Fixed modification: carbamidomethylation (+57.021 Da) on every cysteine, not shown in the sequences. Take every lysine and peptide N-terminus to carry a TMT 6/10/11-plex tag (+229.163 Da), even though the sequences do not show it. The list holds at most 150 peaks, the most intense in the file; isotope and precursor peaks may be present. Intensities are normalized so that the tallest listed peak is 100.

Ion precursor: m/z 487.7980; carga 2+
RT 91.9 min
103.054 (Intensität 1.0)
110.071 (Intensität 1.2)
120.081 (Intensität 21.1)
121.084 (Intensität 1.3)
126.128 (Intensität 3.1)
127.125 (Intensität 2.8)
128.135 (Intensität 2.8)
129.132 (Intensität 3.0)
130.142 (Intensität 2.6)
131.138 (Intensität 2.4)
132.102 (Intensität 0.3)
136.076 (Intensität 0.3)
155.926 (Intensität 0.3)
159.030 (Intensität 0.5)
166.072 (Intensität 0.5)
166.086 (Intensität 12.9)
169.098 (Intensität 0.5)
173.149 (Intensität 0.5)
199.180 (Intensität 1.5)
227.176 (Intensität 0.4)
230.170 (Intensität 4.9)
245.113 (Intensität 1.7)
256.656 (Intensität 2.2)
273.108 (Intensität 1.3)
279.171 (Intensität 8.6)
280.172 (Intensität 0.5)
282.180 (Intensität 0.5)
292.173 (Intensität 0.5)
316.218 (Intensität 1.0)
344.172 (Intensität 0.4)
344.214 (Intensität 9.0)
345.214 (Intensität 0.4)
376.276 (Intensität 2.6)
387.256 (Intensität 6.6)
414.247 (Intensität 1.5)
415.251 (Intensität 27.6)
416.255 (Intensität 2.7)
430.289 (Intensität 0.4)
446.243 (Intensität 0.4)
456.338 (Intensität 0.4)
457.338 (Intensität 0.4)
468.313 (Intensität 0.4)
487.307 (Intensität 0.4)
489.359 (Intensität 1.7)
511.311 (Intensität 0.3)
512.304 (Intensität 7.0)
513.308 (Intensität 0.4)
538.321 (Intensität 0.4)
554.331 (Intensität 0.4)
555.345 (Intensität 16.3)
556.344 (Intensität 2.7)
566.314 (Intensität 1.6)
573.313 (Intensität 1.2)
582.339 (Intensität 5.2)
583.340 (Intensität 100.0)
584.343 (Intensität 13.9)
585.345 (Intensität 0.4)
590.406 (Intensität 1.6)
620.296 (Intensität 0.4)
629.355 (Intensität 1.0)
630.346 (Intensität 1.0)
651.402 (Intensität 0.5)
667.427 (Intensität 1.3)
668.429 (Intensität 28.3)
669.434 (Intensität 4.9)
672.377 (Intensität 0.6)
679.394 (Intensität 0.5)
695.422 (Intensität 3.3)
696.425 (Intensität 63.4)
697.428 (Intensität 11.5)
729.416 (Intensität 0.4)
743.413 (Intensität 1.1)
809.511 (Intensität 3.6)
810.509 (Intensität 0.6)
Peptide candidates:
#1 NAPAIIF	confident, 99%
Chemical formula: C44[13C]4H76N9[15N]O11
Intensity explained: 91%
Cleavages seen: 6 of 6
Precursor neutral mass: 973.581 Da
Order not shown by the fragments: none
Peak labels: 583.34 = b4 | 696.43 = b5 | 668.43 = a5 | 415.25 = b2 | 120.08 = imm F | 555.35 = a4 | 584.34 = b4 iso1 | 166.09 = y1 | 697.43 = b5 iso1 | 344.21 = b1 | 279.17 = y2 | 512.30 = b3 | 387.26 = a2 | 669.43 = a5 iso1 | 230.17 = whole tag | 809.51 = b6 | 126.13 = tag reporter | 129.13 = tag reporter | 128.14 = tag reporter | 127.13 = tag reporter | 556.34 = a4 iso1 | 416.26 = b2 iso1 | 130.14 = tag reporter | 131.14 = tag reporter | 566.31 = b4-NH3 | 199.18 = int(II-CO) | 121.08 = imm F iso1 | 316.22 = a1 | 810.51 = b6 iso1 | 679.39 = b5-NH3 | 169.10 = int(AP) | 282.18 = int(PAI) | 280.17 = y2 iso1 | 513.31 = b3 iso1 | 585.35 = b4 iso2 | 227.18 = int(II) | 345.21 = b1 iso1

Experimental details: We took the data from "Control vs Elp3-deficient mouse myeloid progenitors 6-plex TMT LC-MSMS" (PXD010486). Material from Mus musculus was analysed. Conditions of this sample: material: bone marrow myeloid progenitor cells (Lineage- Sca1- Kit+); genotypes mixed: control (Elp3 floxed) and Elp3-deficient (Elp3 floxed vav-iCre), 3 each. Digested with trypsin. Source instrument: Q Exactive.